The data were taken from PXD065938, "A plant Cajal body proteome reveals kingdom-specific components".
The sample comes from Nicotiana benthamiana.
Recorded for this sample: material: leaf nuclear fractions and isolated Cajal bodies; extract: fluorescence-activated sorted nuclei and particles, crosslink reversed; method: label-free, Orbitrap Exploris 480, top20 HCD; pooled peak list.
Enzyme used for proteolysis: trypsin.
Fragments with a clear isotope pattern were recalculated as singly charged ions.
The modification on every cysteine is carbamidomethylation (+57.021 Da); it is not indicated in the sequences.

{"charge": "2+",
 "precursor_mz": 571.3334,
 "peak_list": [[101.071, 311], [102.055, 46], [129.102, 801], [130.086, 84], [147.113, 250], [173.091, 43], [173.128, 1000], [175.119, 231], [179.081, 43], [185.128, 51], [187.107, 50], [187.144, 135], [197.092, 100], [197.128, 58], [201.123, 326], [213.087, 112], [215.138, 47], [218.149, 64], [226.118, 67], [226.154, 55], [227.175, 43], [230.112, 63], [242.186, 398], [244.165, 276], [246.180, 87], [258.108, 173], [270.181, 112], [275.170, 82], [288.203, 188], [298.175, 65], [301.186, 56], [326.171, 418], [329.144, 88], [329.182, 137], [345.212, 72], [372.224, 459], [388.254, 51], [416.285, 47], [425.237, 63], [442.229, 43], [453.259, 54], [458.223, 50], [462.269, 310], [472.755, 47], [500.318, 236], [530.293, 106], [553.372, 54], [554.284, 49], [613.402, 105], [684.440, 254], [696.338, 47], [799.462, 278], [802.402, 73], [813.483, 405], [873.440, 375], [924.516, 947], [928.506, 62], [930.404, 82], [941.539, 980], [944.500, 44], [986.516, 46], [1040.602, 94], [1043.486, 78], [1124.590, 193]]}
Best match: TVQEAIKPQK (confident, 99%)
Modifications: none; Chemical formula: C50H88N14O16; Precursor mass error: +1.7 ppm; Cleavages seen: 9 of 9; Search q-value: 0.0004; Measured neutral mass: 1140.652 Da
Ion assignments: y1 147.11 | y2 275.17 | y3 372.22 | y4 500.32 | y5 613.40 | y6 684.44 | y7 813.48 | y8 941.54 | y9 1040.60 | b2 201.12 | b3 329.18 | b4 458.22 | y1-H2O 129.10 | y1-NH3 130.09 | y8-NH3 924.52 | y8-H2O++ 462.27 | a2 173.13 | a3 301.19 | internal AI 185.13 | internal PQ 226.12 | internal KP 226.15 | internal QE-CO 230.11 | internal IK 242.19 | internal QE 258.11 | internal QEA 329.14 | internal QEAI 442.23 | imm. Q 101.07 | imm. E 102.06